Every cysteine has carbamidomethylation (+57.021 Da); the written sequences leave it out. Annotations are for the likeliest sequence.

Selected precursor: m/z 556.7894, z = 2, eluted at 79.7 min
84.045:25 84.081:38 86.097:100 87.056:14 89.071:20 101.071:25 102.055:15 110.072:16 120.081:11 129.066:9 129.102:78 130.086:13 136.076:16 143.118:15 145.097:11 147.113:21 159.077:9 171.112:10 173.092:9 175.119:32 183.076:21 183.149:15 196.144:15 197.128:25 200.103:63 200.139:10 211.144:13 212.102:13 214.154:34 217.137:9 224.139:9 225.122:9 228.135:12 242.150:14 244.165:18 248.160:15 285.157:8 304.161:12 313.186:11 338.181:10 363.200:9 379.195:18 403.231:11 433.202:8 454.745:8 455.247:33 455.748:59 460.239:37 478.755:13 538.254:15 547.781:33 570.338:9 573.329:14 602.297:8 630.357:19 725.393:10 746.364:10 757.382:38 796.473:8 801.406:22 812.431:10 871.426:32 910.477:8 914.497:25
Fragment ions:
y1 +R 175.119
y2 +E 304.161
y3 +E 433.202
y6 +PNI 757.382
y6 2+ 379.195
y7 +N 871.426
b2 +QI 242.150
b2-H2O 224.139
b2-NH3 225.122
b3-H2O 338.181
a1 101.071
a2 214.154
prec-H2O 2+ 547.781
E-H2O immonium 84.045
L/I immonium 86.097
N immonium 87.056
E immonium 102.055
Call: QINPNIEER
Chance of being right: 0.99
Mods: none
Elemental formula: C46H77N15O17
Calculated monoisotopic mass: 1111.5622 Da
Explained intensity: 33%
Cleavages seen: 5 of 8
Observed mass: 1111.564 Da

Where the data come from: Conditions of this sample: organism: Synechococcus; treatment: cyanophage infection. Digestion enzyme: trypsin. Instrument and fragmentation method: Q Exactive, HCD.